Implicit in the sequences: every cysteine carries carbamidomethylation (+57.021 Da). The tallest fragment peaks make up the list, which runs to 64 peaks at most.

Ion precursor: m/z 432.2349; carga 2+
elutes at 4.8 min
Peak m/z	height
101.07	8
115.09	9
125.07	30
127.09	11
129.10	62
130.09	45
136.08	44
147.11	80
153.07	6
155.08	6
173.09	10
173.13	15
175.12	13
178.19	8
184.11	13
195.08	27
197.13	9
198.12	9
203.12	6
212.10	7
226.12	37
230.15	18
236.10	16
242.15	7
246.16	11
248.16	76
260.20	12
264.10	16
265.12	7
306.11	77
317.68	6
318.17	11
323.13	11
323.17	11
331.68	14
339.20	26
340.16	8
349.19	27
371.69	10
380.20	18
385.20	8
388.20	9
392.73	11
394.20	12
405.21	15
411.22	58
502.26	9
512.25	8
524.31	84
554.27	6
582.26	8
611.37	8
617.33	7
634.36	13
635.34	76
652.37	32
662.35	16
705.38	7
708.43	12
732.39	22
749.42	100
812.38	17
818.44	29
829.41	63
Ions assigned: 147.11 y1 | 248.16 y2 | 411.22 y3 | 524.31 y4 | 652.37 y5 | 749.42 y6 | 212.10 b2 | 340.16 b3 | 129.10 y1-18 | 130.09 y1-17 | 230.15 y2-18 | 634.36 y5-18 | 635.34 y5-17 | 317.68 y5-18^2 | 318.17 y5-17^2 | 732.39 y6-17 | 195.08 b2-17 | 323.13 b3-17 | 184.11 a2 | 198.12 internal PQ-28 | 226.12 internal PQ | 242.15 internal QL | 265.12 internal YT | 339.20 internal PQL | 502.26 internal PQLY | 101.07 imm. Q | 136.08 imm. Y
Candidates, best first:
- NPQLYTK (secure)
Modified residues: none
Elemental formula: C39H62N10O12
Theoretical neutral mass: 862.4549 Da
Explained intensity: 61%
Backbone bonds with an ion: 6 of 6
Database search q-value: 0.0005
Precursor neutral mass: 862.455 Da
Stretches of unproven order: none

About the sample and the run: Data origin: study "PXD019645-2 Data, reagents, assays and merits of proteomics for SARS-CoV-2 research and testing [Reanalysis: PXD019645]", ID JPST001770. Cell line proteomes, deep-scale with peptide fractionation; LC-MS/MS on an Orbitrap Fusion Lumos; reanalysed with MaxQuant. Enzyme: trypsin. The instrument used was Orbitrap Fusion Lumos.